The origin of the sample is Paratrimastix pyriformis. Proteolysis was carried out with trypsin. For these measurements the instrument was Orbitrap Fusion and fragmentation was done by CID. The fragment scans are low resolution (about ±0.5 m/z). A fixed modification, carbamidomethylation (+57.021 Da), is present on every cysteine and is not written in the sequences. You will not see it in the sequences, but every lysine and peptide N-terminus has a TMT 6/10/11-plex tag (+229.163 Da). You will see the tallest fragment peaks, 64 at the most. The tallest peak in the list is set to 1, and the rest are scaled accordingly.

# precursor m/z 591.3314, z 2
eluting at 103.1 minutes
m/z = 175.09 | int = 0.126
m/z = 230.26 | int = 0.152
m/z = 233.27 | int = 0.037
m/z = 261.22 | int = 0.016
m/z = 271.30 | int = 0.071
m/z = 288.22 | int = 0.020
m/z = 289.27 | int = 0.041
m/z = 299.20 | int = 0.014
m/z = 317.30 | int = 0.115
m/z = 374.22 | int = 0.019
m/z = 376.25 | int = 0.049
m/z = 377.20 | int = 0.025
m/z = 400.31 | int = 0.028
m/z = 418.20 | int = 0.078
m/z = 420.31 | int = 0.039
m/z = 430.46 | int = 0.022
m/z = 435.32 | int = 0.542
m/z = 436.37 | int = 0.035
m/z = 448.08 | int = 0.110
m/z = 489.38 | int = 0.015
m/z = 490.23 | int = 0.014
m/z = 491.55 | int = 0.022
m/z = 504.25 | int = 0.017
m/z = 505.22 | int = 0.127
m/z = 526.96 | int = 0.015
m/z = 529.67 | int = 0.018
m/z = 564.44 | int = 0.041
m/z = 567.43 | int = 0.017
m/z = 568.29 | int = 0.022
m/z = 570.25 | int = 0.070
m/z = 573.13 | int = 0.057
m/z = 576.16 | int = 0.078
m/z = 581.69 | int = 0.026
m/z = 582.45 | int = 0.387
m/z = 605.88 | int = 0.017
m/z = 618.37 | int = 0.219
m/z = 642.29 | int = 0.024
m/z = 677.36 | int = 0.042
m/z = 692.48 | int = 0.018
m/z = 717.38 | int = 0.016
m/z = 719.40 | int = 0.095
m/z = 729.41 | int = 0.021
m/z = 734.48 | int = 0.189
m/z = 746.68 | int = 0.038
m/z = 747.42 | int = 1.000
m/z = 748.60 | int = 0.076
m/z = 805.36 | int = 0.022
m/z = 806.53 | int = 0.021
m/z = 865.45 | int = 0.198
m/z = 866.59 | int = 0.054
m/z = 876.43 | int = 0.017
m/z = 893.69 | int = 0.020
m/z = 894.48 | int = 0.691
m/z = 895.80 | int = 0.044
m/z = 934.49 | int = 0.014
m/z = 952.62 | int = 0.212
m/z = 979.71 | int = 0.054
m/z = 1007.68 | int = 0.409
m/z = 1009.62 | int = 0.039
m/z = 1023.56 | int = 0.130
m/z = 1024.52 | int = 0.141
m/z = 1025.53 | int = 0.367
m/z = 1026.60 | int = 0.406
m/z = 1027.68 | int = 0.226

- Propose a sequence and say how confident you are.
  {"SMGLEFIR": "99%"}

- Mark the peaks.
  * 175.09 = y1
* 288.22 = y2
* 435.32 = y3
* 564.44 = y4
* 677.36 = y5
* 734.48 = y6
* 865.45 = y7
* 317.30 = b1
* 448.08 = b2
* 505.22 = b3
* 618.37 = b4
* 747.42 = b5
* 894.48 = b6
* 1007.68 = b7
* 418.20 = y3-NH3
* 729.41 = b5-H2O
* 876.43 = b6-H2O
* 289.27 = a1
* 420.31 = a2
* 719.40 = a5
* 582.45 = precursor-H2O++
* 436.37 = y3 M+1
* 748.60 = b5 M+1
* 866.59 = y7 M+1